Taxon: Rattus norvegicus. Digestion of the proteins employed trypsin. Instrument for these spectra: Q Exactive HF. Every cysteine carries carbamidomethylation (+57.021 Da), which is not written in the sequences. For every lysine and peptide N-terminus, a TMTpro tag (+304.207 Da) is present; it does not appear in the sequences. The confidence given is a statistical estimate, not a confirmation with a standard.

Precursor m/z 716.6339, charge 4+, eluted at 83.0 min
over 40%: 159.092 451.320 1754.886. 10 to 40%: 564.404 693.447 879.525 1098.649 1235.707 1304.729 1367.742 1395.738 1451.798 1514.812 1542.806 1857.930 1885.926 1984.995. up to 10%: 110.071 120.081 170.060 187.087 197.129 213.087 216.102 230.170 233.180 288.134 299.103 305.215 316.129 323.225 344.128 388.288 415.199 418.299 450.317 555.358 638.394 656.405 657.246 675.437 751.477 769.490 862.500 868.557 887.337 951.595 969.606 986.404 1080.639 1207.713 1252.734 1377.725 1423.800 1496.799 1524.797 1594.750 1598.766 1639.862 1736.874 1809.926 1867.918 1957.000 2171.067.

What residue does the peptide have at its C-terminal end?
Residue: lysine (K).

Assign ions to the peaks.
y1 451.320; y2 564.404; y3 693.447; y4 879.525; b1 418.299; b2 555.358; b3 656.405; b4 769.490; b5 868.557; b6 969.606; b7 1098.649; b8 1235.707; b9 1395.738; b10 1542.806; b11 1639.862; b12 1754.886; b13 1885.926; b14 1984.995; b15 2171.067; y3-H2O 675.437; y4-NH3 862.500; b3-H2O 638.394; b4-H2O 751.477; b6-H2O 951.595; b7-H2O 1080.639; b9-H2O 1377.725; b10-H2O 1524.797; b12-H2O 1736.874; b13-H2O 1867.918; a8 1207.713; a9 1367.742; a10 1514.812; a13 1857.930; a14 1957.000; internal PD 213.087; internal WE-CO 288.134; internal WE 316.129; internal PDM 344.128; internal VWE 415.199; H immonium 110.071; F immonium 120.081; W immonium 159.092; intact tag 305.215

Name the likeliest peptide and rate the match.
{"LHTLVTEHCFPDMVWELK": 0.99}

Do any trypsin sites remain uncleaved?
Missed sites: 0.

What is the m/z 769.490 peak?
The peak at m/z 769.490 is b4: the first 4 residues (LHTL), charge 1+.

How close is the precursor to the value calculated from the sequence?
The error is +0.3 ppm relative to the theoretical m/z of 716.6337.